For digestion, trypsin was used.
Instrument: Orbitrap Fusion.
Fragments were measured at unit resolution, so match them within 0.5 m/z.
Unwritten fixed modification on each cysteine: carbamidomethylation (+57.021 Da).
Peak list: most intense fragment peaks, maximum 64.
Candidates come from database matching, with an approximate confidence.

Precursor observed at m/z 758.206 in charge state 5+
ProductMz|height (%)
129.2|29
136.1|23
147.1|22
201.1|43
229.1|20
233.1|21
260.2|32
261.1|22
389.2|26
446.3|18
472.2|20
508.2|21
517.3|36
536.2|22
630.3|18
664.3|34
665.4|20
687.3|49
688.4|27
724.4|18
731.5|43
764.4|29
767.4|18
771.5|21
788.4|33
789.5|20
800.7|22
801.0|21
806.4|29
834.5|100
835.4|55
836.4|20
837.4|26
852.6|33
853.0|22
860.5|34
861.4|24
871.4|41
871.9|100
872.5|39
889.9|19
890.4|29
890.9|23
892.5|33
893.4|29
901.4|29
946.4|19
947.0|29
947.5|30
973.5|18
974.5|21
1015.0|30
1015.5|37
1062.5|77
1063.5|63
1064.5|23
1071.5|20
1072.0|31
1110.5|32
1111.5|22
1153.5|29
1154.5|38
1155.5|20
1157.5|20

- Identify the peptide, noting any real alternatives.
    GIKPYGAFIDIGGVSGLLHISEISHDHIETPSSVLK (confidence 0.99)

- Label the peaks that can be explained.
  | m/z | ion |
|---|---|
| 136.1 | imm(Y) |
| 147.1 | y1 |
| 260.2 | y2 |
| 446.3 | y4 |
| 630.3 | y6 |
| 687.3 | b7 |
| 688.4 | b7 iso1 |
| 731.5 | y7 |
| 767.4 | b16^2 |
| 771.5 | y21^3 |
| 800.7 | y22^3 |
| 834.5 | b8 |
| 835.4 | b8 iso1 |
| 852.6 | y24^3 |
| 860.5 | y8 |
| 889.9 | y16^2 |
| 947.5 | b9 or y27^3 |
| 973.5 | y9 |
| 1015.5 | y18^2 |
| 1062.5 | b10 |
| 1063.5 | b10 iso1 |
| 1072.0 | y19^2 |
| 1110.5 | y10 |
| 1111.5 | y10 iso1 |
| 1157.5 | b11-H2O or y33-H2O^3 |